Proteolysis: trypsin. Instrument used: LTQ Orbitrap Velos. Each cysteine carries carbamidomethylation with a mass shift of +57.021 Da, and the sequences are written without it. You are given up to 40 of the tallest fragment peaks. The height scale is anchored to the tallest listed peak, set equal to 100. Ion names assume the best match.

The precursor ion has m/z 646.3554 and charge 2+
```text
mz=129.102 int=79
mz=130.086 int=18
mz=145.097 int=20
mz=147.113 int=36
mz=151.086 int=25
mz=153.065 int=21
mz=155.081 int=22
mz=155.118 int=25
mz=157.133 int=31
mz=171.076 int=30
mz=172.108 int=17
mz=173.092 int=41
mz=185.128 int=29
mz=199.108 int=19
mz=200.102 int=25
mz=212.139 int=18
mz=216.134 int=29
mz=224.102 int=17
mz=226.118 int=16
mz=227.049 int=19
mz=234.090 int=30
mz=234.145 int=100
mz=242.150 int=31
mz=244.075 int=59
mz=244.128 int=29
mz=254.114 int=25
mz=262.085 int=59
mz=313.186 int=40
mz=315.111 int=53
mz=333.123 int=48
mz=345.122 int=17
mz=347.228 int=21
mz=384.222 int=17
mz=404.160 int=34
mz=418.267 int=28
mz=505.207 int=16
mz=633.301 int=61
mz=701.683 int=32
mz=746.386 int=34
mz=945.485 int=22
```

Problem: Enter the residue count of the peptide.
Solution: A total of 12 residues.

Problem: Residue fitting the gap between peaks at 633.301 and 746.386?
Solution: The spacing comes out at 113.085. That corresponds to leucine or isoleucine (L/I), residue mass 113.084.

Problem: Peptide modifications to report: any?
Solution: Modifications to report: none.

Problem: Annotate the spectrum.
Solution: 147.113 = y1+ +K, 234.145 = y2+ +S, 347.228 = y3+ +I, 418.267 = y4+ +A, 633.301 = b6+, 746.386 = b7+ +I, 945.485 = b9+ +QA, 129.102 = y1-H2O+, 130.086 = y1-NH3+, 216.134 = y2-H2O+, 212.139 = b2-H2O+, 226.118 = int. TAA-H2O, 244.128 = int. TAA, 313.186 = int. AIQ, 315.111 = int. CTA-H2O, 333.123 = int. CTA, 384.222 = int. AAIQ, 404.160 = int. CTAA

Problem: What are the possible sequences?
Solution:
#1 KTCTAAIQAISK | 0.99

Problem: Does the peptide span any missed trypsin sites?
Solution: 1 altogether: after K1.